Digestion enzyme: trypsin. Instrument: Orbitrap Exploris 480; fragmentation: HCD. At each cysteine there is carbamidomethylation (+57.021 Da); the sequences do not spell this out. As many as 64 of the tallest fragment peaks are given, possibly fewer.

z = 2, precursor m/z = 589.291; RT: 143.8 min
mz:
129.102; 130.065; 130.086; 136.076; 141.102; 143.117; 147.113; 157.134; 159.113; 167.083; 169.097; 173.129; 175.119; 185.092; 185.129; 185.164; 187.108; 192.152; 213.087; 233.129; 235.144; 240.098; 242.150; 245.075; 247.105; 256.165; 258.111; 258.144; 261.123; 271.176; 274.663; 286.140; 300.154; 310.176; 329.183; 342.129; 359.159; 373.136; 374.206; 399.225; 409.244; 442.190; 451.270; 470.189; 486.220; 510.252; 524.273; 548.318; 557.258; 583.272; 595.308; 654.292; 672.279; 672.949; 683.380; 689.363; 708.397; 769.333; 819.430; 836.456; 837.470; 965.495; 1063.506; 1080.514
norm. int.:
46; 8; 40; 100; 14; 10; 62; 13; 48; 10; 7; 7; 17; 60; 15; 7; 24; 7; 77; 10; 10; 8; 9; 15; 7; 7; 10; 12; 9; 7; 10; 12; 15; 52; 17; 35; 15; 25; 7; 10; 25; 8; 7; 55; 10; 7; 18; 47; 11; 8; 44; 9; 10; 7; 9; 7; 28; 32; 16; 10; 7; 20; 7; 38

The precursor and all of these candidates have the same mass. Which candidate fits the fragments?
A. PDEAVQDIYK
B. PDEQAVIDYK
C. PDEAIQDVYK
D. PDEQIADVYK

Chosen: D (PDEQIADVYK). b and y ions matched: 7 for A, 9 for B, 10 for C and 14 for D.

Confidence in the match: near certain
Ions assigned:
mz,ion
129.102,y1-H2O
130.086,y1-NH3
136.076,Y immonium
147.113,y1
157.134,int IA-CO
185.092,a2
185.129,int IA
213.087,b2
242.150,int QI
245.075,int DE
286.140,int ADV
300.154,int IAD
310.176,y2
342.129,b3
373.136,int DEQ
399.225,int IADV
409.244,y3
442.190,a4
470.189,b4
486.220,int DEQI
524.273,y4
583.272,b5
595.308,y5
708.397,y6
769.333,b7
819.430,y7-NH3
836.456,y7
965.495,y8
1063.506,y9-NH3
1080.514,y9